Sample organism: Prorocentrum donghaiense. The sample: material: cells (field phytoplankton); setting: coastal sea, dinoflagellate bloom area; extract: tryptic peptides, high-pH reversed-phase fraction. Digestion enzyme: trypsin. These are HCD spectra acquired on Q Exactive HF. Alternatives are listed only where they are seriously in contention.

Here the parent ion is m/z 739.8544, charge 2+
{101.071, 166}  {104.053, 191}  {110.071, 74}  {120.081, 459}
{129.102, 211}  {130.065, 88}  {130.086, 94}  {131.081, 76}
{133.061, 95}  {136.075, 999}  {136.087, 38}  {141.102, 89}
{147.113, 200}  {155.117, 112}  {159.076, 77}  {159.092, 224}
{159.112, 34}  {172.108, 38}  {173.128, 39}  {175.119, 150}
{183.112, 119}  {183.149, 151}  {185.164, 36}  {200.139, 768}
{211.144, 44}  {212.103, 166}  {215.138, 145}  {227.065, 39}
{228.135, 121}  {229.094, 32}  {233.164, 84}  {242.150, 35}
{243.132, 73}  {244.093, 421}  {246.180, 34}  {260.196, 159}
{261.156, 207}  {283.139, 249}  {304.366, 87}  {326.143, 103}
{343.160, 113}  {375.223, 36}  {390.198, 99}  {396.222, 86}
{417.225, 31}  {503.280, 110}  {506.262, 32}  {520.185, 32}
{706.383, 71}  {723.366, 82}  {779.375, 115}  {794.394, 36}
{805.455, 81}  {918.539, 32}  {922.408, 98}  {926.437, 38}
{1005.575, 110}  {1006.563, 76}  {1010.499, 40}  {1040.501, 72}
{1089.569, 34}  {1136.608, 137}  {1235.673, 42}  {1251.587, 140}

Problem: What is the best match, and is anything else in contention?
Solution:
1. NIPNNFSWMDLK: 99%

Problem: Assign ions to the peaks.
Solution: 200.139 = a2 | 120.081 = Imm-F | 159.092 = Imm-W | 129.102 = y1-H2O | 147.113 = y1 | 104.053 = Imm-M | 260.196 = y2 | 1251.587 = y10 | 228.135 = b2 | 779.375 = y6 | 326.143 = PNN internal | 390.198 = y6++ | 130.086 = y1-NH3 | 1040.501 = y8 | 926.437 = y7 | 375.223 = y3 | 520.185 = SWMD internal | 506.262 = y4

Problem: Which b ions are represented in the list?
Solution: b2.

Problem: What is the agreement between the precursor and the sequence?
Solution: With a calculated m/z of 739.8585, the error comes to -5.5 ppm.